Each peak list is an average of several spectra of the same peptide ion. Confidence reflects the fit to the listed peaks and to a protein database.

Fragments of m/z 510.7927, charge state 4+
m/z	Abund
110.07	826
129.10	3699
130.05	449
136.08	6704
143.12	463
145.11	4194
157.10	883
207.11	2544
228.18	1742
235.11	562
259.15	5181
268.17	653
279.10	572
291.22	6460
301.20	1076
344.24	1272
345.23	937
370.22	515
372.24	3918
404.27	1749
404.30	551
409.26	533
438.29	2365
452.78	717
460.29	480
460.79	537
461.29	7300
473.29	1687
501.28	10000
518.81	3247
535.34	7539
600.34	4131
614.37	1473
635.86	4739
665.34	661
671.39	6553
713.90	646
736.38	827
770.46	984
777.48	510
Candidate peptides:
* (+144.10)-NIEIGVAYDNK(+144.10)PFK(+144.10) [0.99]
Mods: an iTRAQ 4-plex tag on the N-terminus, an iTRAQ 4-plex tag on K11 and an iTRAQ 4-plex tag on K14
Elemental formula: C86[13C]9H150N21[15N]3O25
Monoisotopic mass: 2039.1417 Da
Share of listed intensity explained: 91%
Order not fixed by the main ion series: none
Labelled peaks: 129.10 (GV-CO internal), 136.08 (imm. Y), 145.11 (intact tag), 157.10 (GV internal), 207.11 (AY-CO internal), 235.11 (AY internal), 259.15 (b1), 268.17 (y3 2+), 279.10 (YD internal), 291.22 (y1), 344.24 (a2), 372.24 (b2), 404.27 (y4 2+), 438.29 (y2), 452.78 (y5-NH3 2+), 461.29 (y5 2+), 473.29 (a3), 501.28 (b3), 518.81 (y6 2+), 535.34 (y3), 600.34 (y7 2+), 614.37 (b4), 635.86 (y8 2+), 665.34 (YDNK(+144.10) internal), 671.39 (b5), 713.90 (y10 2+), 770.46 (b6)

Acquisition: Derived from Plasmodium falciparum. Peptide fragmentation: HCD.